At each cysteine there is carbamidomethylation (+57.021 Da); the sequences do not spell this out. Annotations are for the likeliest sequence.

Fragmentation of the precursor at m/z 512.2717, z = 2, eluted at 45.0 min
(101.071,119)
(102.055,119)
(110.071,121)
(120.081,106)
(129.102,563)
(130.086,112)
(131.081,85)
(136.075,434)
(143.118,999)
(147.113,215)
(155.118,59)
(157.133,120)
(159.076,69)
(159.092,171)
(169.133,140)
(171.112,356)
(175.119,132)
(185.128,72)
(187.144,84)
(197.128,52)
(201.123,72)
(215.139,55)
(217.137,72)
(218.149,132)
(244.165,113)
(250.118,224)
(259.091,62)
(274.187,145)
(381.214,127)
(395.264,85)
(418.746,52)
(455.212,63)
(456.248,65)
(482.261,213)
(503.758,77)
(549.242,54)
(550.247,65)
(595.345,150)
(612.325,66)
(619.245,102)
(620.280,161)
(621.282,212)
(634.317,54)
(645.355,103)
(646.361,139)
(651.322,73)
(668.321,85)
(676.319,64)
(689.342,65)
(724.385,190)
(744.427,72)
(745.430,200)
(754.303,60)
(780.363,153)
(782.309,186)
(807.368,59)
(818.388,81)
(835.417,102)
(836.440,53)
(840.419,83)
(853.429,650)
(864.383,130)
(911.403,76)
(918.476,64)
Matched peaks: 147.113 (y1); 218.149 (y2); 381.214 (y3); 482.261 (y4); 595.345 (y5); 724.385 (y6); 853.429 (y7); 171.112 (b2); 129.102 (y1-H2O); 130.086 (y1-NH3); 201.123 (y2-NH3); 835.417 (y7-H2O); 143.118 (a2); 503.758 (p-NH3^2+); 187.144 (IT-CO internal); 197.128 (IT-H2O internal); 215.139 (IT internal); 259.091 (EE internal); 102.055 (immonium E); 136.075 (immonium Y)
Call: AVEEITYAK, probability 99%
Formula: C46H74N10O16
Theoretical neutral mass: 1022.5284 Da
Error: +0.4 ppm
Intensity explained: 52%
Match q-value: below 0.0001
Neutral mass: 1022.529 Da
Residues whose order the peaks leave open: A1-V2

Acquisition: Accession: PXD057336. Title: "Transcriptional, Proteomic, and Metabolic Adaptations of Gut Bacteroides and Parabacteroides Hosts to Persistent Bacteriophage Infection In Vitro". Digested with trypsin. Acquisition: HCD on Orbitrap Exploris 480.